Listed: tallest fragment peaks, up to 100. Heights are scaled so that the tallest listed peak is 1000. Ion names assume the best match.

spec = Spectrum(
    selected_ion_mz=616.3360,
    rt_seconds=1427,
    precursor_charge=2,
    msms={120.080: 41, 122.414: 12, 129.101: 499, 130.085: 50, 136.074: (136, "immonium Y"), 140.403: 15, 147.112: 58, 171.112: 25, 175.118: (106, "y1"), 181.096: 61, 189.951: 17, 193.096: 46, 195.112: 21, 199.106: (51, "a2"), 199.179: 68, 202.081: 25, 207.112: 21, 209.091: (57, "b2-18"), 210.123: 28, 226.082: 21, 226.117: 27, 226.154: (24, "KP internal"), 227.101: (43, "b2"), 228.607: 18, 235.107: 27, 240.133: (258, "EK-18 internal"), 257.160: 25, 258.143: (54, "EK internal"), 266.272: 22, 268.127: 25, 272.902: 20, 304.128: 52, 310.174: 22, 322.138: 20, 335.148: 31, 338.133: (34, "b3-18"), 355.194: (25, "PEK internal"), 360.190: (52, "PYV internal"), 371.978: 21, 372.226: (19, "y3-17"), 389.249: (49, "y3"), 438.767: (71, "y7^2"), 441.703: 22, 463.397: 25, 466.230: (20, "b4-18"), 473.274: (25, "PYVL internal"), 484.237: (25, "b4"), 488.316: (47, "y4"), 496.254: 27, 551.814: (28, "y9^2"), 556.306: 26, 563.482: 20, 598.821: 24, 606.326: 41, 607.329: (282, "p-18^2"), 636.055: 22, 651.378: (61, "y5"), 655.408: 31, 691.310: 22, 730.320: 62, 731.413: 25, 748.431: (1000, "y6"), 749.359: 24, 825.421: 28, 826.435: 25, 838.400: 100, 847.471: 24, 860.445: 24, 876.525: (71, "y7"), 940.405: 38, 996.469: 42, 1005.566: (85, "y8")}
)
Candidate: EPEKPYVLTR (99%)
Calculated monoisotopic mass: 1230.6608 Da; Cleavages seen: 8 of 9; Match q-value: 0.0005; From protein: Beta-mannosidase (Fjoh_2713, A5FGD2); Position in protein: 209-218; Species: Flavobacterium johnsoniae; Residues whose order the peaks leave open: L8-T9

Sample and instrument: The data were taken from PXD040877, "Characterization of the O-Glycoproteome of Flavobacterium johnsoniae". Sample source (organism): Flavobacterium johnsoniae UW101. The sample: strain: UW101; material: soluble fraction; extract: SDS-PAGE gel bands, trypsin digest. Digestion enzyme: trypsin. The peptides were measured on Orbitrap Fusion Lumos.